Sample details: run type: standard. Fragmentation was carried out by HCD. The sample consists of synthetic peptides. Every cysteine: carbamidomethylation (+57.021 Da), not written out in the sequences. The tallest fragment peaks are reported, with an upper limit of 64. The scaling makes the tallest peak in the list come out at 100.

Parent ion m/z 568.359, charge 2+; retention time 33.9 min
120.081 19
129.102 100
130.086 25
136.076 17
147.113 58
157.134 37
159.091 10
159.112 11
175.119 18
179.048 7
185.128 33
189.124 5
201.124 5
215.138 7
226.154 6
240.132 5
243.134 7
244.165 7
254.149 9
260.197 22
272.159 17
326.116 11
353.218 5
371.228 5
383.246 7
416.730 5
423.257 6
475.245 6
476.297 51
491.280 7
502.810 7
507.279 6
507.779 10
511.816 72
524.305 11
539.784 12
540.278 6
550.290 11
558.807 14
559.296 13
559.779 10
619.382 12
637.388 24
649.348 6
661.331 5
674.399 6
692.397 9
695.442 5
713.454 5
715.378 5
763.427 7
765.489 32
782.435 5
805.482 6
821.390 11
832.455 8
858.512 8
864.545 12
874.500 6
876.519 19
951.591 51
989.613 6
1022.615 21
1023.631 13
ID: IASVKLTYLK (99%)
Modified residues: none
Chemical formula: C54H94N12O14
Calculated monoisotopic mass: 1134.7012 Da
Matched intensity: 71%
Assignments:
120.081 19 unassigned
129.102 100 y1-H2O
130.086 25 y1-NH3
136.076 17 Imm-Y
147.113 58 y1
157.134 37 a2
159.091 10 unassigned
159.112 11 unassigned
175.119 18 unassigned
179.048 7 unassigned
185.128 33 b2
189.124 5 unassigned
201.124 5 unassigned
215.138 7 int(LT)
226.154 6 unassigned
240.132 5 unassigned
243.134 7 unassigned
244.165 7 a3
254.149 9 b3-H2O
260.197 22 y2
272.159 17 b3
326.116 11 unassigned
353.218 5 b4-H2O
371.228 5 b4
383.246 7 y6²⁺
416.730 5 unassigned
423.257 6 y3
475.245 6 unassigned
476.297 51 y8²⁺
491.280 7 unassigned
502.810 7 y9-H2O²⁺
507.279 6 y4-NH3
507.779 10 unassigned
511.816 72 y9²⁺
524.305 11 y4
539.784 12 unassigned
540.278 6 unassigned
550.290 11 unassigned
558.807 14 unassigned
559.296 13 unassigned
559.779 10 unassigned
619.382 12 y5-H2O
637.388 24 y5
649.348 6 unassigned
661.331 5 unassigned
674.399 6 unassigned
692.397 9 unassigned
695.442 5 b7-H2O
713.454 5 b7
715.378 5 unassigned
763.427 7 unassigned
765.489 32 y6
782.435 5 unassigned
805.482 6 unassigned
821.390 11 unassigned
832.455 8 unassigned
858.512 8 b8-H2O
864.545 12 y7
874.500 6 unassigned
876.519 19 b8
951.591 51 y8
989.613 6 b9
1022.615 21 y9
1023.631 13 unassigned